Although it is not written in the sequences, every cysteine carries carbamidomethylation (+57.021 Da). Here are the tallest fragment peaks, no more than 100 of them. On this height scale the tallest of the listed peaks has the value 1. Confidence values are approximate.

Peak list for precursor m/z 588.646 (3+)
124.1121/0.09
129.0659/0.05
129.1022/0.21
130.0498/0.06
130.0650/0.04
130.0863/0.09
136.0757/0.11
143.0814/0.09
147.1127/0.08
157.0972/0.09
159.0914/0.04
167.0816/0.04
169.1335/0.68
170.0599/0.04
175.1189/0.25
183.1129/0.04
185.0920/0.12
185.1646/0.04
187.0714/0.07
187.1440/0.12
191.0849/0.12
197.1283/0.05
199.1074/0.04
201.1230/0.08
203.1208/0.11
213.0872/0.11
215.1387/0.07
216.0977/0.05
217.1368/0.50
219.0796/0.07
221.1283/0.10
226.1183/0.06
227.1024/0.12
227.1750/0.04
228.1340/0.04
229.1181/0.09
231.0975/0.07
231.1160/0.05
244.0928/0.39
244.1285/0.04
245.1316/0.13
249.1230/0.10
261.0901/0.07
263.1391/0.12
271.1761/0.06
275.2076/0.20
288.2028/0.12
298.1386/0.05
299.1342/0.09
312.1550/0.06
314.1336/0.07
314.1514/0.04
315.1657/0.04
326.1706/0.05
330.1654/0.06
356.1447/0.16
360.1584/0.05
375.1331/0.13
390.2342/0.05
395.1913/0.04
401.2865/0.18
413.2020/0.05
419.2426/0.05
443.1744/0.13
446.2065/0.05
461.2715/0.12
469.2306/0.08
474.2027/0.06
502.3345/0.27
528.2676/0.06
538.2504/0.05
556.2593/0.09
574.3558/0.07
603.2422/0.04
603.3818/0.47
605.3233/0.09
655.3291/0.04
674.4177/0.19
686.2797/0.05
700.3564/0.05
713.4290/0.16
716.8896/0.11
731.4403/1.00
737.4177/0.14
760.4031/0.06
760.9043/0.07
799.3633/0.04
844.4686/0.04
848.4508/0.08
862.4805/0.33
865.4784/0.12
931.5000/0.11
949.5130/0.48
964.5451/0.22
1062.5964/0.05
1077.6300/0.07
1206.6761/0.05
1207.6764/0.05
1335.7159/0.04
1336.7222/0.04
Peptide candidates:
#1 LMSPEEIVQYIADKK: almost certain, 99%
Modifications: none
Calculated monoisotopic mass: 1762.9175 Da
Share of listed intensity explained: 23%
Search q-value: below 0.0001
Protein match: Acyl carrier protein (ndufab1b, A0A8C4DFQ6)
Organism: Dicentrarchus labrax
Precursor neutral mass: 1762.916 Da
Peak assignments:
* 217.14 = a2
* 964.55 = y8
* 129.10 = y1-H2O
* 275.21 = y2
* 737.42 = y6
* 245.13 = b2
* 461.27 = y4
* 865.48 = y7
* 136.08 = imm Y
* 716.89 = y12^2
* 130.09 = y1-NH3
* 848.45 = y7-NH3
* 147.11 = y1
* 1077.63 = y9
* 574.36 = y5
* 760.90 = y13^2+i
* 760.40 = y13^2
* 1207.68 = y10+i
* 1206.68 = y10
* 390.23 = y3
* 1336.72 = y11+i
* 314.15 = b3-H2O
* 1335.72 = y11

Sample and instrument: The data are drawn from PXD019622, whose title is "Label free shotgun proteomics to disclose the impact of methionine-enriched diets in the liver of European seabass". Taxonomy: Dicentrarchus labrax. Experimental condition: material: liver; time: 85 days of feeding. Proteolysis: trypsin. Instrument used: Q Exactive.